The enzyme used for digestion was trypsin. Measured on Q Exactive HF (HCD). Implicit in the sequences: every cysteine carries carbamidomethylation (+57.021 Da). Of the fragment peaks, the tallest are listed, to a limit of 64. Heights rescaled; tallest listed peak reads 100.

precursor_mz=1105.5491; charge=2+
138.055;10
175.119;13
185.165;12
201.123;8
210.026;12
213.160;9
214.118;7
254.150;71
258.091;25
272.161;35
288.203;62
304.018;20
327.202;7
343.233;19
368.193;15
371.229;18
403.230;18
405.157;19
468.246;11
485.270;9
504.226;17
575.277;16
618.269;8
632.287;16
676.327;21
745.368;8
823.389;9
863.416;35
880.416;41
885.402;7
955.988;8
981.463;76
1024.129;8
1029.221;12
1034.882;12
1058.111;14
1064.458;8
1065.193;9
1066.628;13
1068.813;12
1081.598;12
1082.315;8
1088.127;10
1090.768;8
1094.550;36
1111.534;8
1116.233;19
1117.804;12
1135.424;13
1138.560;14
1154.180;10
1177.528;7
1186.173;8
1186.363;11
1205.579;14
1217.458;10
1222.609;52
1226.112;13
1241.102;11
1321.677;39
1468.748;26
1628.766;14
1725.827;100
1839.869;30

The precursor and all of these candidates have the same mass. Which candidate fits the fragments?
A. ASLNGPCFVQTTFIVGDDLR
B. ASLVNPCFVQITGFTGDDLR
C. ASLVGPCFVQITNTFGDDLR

Answer: B
The counts of b and y ions that match are 5 for A, 19 for B and 8 for C.

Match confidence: very high
Annotation: [(1725.827, "y15"), (981.463, "y9"), (254.150, "b3-H2O"), (288.203, "y2"), (1222.609, "y11"), (880.416, "y8"), (1321.677, "y12"), (1094.550, "y10"), (272.161, "b3"), (863.416, "y15^2"), (1839.869, "y16"), (1468.748, "y13"), (258.091, "internal-PC"), (676.327, "y6"), (343.233, "a4"), (405.157, "internal-PCF"), (403.230, "y3"), (371.229, "b4"), (504.226, "internal-PCFV"), (632.287, "internal-PCFVQ"), (575.277, "y5"), (1205.579, "y11-NH3"), (1628.766, "y14"), (175.119, "y1"), (185.165, "internal-LV-CO"), (468.246, "b5-NH3"), (485.270, "b5"), (823.389, "y7"), (213.160, "internal-LV"), (201.123, "internal-SL"), (745.368, "internal-PCFVQI"), (214.118, "internal-VN"), (327.202, "internal-LVN")]